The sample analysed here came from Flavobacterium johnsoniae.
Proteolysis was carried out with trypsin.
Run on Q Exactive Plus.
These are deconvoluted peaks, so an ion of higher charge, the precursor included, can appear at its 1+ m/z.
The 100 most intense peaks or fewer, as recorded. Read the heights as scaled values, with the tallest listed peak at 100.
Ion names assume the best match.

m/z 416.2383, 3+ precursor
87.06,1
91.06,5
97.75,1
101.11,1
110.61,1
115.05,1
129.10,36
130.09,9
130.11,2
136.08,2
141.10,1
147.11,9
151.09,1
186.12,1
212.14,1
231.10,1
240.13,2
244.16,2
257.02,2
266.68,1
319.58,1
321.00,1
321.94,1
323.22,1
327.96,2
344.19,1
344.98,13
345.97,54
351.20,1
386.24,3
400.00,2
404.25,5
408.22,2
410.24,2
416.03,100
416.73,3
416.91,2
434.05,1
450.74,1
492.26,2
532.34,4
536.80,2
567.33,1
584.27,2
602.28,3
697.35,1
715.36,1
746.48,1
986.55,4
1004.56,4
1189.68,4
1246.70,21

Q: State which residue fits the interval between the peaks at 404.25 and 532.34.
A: The gap comes to 128.09. The residue that fits is lysine (K), residue mass 128.09.

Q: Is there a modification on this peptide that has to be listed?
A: None.

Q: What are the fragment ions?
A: {"147.11": "y1", "404.25": "y4", "532.34": "y5", "266.68": "y5++", "323.22": "y6++", "746.48": "y7", "1004.56": "y9", "1189.68": "y11", "115.05": "b2", "602.28": "b6", "715.36": "b7", "450.74": "b9++", "129.10": "y1-H2O", "130.09": "y1-NH3", "386.24": "y4-H2O", "986.55": "y9-H2O", "584.27": "b6-H2O", "697.35": "b7-H2O", "492.26": "b10-H2O++", "87.06": "a2", "410.24": "precursor-H2O+++", "1246.70": "precursor", "101.11": "immonium K", "130.11": "y1-H2O isotope"}

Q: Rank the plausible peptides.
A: GGKEETIKGTVK
Estimated probability: 0.99
Alternatives: n/a

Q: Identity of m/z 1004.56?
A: Peak m/z 1004.56 -> y9: the last 9 residues (EETIKGTVK), charge 1+.